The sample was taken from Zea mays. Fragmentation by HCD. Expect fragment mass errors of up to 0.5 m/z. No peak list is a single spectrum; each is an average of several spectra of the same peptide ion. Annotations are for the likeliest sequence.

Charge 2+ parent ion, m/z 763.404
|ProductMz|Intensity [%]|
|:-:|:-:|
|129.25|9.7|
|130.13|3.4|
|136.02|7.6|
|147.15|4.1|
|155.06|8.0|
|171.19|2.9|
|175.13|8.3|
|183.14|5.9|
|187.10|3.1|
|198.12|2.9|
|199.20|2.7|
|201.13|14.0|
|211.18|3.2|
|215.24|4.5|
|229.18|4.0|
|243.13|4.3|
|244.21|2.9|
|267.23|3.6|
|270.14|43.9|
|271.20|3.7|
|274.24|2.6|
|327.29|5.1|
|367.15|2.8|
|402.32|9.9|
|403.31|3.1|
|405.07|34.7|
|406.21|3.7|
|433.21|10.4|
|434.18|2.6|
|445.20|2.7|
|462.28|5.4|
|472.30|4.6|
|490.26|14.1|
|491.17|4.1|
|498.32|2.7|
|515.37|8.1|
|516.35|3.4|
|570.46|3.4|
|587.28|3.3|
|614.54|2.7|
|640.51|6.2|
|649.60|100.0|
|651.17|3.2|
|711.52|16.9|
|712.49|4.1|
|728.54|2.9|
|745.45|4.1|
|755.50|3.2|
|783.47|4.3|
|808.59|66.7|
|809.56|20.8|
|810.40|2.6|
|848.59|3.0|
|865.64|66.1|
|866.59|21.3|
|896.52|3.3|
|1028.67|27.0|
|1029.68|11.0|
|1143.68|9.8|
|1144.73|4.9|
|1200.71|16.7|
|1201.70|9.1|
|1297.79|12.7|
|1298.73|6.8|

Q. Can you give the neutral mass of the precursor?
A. With 1.00728 as the proton mass, (m/z − 1.00728) × 2 = 1524.793 Da.

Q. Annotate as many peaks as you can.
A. immonium Y 136.02; y1 175.13; a2 201.13; b2-H2O 211.18; b2 229.18; y2 274.24; y3-H2O 327.29; y4 402.32; y4 M+1 403.31; y8++ 405.07; y9++ 433.21; b5 498.32; y5 515.37; y5 M+1 516.35; y6 614.54; y13++ 649.60; y7 711.52; y7 M+1 712.49; y8 808.59; y8 M+1 809.56; y9-NH3 848.59; y9 865.64; y9 M+1 866.59; y10 1028.67; y10 M+1 1029.68; y11 1143.68; y11 M+1 1144.73; y12 1200.71; y12 M+1 1201.70; y13 1297.79; y13 M+1 1298.73

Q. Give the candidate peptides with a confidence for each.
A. EVPGDYGPPVLGAVR
Estimated confidence: 99%

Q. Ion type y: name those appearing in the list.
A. y1, y2, y4, y5, y6, y7, y8, y9, y10, y11, y12 and y13.

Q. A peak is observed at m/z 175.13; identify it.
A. The ion at m/z 175.13 is y1, corresponding to the last residue (R), charge 1+.